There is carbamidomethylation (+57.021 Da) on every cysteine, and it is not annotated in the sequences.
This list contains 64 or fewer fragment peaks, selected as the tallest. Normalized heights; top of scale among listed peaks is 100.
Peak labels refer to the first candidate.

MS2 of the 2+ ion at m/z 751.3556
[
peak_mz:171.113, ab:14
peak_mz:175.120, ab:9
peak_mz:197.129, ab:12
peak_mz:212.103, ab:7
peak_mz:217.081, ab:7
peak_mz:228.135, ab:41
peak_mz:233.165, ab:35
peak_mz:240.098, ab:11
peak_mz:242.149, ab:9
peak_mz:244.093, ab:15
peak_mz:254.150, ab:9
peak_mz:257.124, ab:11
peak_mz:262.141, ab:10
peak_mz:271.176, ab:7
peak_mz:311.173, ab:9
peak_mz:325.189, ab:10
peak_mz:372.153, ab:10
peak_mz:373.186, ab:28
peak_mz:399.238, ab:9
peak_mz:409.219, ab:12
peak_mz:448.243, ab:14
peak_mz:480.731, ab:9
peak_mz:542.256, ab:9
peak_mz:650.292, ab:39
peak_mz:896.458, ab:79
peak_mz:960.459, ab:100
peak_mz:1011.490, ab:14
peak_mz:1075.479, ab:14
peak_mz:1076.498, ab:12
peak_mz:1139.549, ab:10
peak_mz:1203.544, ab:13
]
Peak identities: y9 at 960.46 | y9-CH4SO at 896.46 | b3 at 228.14 | y6 at 650.29 | int GAD at 244.09 | y10-CH4SO at 1011.49 | y10 at 1075.48 | b2 at 171.11 | y12 at 1203.54 | b6-H2O at 409.22 | int GAGA at 257.12 | y12-CH4SO at 1139.55 | y1 at 175.12 | y9++ at 480.73 | b7 at 542.26 | int LGA at 242.15 | int PNV at 311.17 | int PN at 212.10
Candidates: {"GLGAGADPNVGM(ox)EAAR": "90%"}
Modifications: oxidation on M12 | Chemical formula: C60H100N20O23S | Theoretical neutral mass: 1500.6991 Da | Matched intensity: 71% | Cleavages seen: 7 of 15

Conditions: Protease for the digest: trypsin. For these measurements the instrument was Q Exactive.